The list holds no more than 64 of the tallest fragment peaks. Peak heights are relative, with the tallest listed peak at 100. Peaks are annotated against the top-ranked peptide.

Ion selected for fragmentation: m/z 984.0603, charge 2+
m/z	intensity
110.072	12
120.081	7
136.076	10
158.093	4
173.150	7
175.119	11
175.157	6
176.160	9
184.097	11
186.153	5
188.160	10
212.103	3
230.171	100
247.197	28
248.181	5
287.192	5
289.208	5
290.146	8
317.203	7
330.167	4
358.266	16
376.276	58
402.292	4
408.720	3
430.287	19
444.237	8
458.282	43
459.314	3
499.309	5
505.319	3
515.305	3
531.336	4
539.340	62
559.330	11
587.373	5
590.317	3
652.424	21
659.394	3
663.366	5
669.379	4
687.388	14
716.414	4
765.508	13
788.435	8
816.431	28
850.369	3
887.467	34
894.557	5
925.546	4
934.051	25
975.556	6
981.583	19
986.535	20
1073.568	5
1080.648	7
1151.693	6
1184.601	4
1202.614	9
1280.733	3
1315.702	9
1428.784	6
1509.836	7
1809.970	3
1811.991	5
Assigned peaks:
imm Y	136.08
intact tag	230.17
int. SEL	330.17
y1-H2O	358.27
y1	376.28
a1	430.29
b1	458.28
a2	531.34
y2	539.34
b2	559.33
y3	652.42
a3	659.39
b3-H2O	669.38
b3	687.39
y4	765.51
a4	788.44
b4	816.43
b5	887.47
y5	894.56
y6	981.58
b6	986.54
b7	1073.57
y7	1080.65
y8	1151.69
b8-H2O	1184.60
b8	1202.61
y9	1280.73
b9	1315.70
b10	1428.78
y11	1509.84
Best hit: [TMT6plex]-K[Succinyl]TQEAVSELIYK[TMT6plex]
How sure: strong, 90%
Mods: a TMT 6/10/11-plex tag on the N-terminus, succinylation on K1 and a TMT 6/10/11-plex tag on K12; Molecular formula: C83[13C]8H149N17[15N]2O28; Theoretical neutral mass: 1966.1029 Da; Matched intensity: 70%; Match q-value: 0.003; Source protein: Nebulin (Neb, A0A571BF58); Position in protein: 5770-5781; Organism: Mus musculus; Observed mass: 1966.106 Da; Order not shown by the fragments: none

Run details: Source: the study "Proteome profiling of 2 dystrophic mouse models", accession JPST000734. This sample is of Mus musculus origin. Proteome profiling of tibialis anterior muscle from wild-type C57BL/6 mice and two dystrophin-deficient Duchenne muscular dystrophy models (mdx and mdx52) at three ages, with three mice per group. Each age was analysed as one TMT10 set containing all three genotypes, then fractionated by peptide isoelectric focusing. Recorded for this sample: strain: C57BL/6 background; material: tibialis anterior muscle; health: mixed: healthy and Duchenne muscular dystrophy models; multiplexed genotypes: wild type, mdx, mdx52 (3 mice each); fraction: IEF fraction 33. Digest: trypsin. Acquired on Q Exactive with HCD.